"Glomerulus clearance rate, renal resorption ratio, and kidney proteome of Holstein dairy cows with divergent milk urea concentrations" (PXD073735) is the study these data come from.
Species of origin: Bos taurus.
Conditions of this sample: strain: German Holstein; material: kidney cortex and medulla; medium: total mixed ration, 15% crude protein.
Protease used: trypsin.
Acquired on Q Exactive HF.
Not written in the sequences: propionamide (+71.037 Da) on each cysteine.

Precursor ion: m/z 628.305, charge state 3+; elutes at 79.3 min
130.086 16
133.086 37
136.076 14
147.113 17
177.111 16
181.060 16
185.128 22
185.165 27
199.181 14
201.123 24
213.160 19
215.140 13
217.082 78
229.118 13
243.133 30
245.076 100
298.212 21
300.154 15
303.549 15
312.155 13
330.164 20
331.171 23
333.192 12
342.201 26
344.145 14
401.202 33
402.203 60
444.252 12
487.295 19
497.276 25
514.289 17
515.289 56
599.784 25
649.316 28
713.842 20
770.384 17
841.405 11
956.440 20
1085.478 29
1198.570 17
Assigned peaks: y1 147.11, y2 333.19, y6 841.41, y7 956.44, y8 1085.48, y9 1198.57, y9++ 599.78, y10++ 649.32, y11++ 713.84, y12++ 770.38, b2 245.08, b3 344.15, y1-NH3 130.09, a2 217.08, int VL-CO 185.17, int EV-CO 201.12, int VL 213.16, int LE-CO 215.14, int EV 229.12, int LE 243.13, int EVL 342.20
Leading candidate: DEVLEVLEDGHQWWK
Match probability: 99%
Mods: none
Formula: C86H123N21O27
Calculated monoisotopic mass: 1881.8897 Da
Cleavages seen: 10 of 14
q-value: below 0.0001
Source protein: Epidermal growth factor receptor kinase substrate 8-like protein 2 (EPS8L2, G5E5T1)
Neutral mass: 1881.893 Da
Residues whose order the peaks leave open: D1-E2, G10-W13